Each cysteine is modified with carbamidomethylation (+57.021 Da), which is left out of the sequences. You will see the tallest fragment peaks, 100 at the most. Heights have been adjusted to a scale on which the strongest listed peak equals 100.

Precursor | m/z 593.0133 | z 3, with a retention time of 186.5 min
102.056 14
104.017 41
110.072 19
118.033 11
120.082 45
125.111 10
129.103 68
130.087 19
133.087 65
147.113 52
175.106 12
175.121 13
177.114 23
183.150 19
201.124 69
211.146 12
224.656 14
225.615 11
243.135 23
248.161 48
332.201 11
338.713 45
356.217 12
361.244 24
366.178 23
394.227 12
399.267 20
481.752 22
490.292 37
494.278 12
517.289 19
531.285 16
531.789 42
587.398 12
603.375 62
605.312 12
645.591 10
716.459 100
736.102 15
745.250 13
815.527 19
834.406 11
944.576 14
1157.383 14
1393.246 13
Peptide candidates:
#1 DLHKPIQ(+0.98)EVIIELTK [0.99]
Modifications: deamidation on Q7
Precursor mass error: +8.3 ppm
Intensity explained: 60%
Backbone bonds with an ion: 10 of 14
Stretches of unproven order: D1-H3, P5-Q7
Fragment annotation: {"y(1)": 147.113, "y(2)": 248.161, "y(3)": 361.244, "y(4)": 490.292, "y(5)": 603.375, "y(6)": 716.459, "y(7)": 815.527, "y(8)": 944.576, "b(3)": 366.178, "b(4)": 494.278, "b(8)++": 481.752, "b(9)++": 531.285, "y(1)-H2O": 129.103, "y(1)-NH3": 130.087, "y(7)-H2O++": 399.267, "a(2)": 201.124, "internal PI-CO": 183.150, "internal PI": 211.146, "internal IQ(+0.98)": 243.135, "internal IIE": 356.217, "immonium E": 102.056, "immonium H": 110.072}

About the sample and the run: Organism of origin: Homo sapiens. The protease here was trypsin. The method of fragmentation was HCD.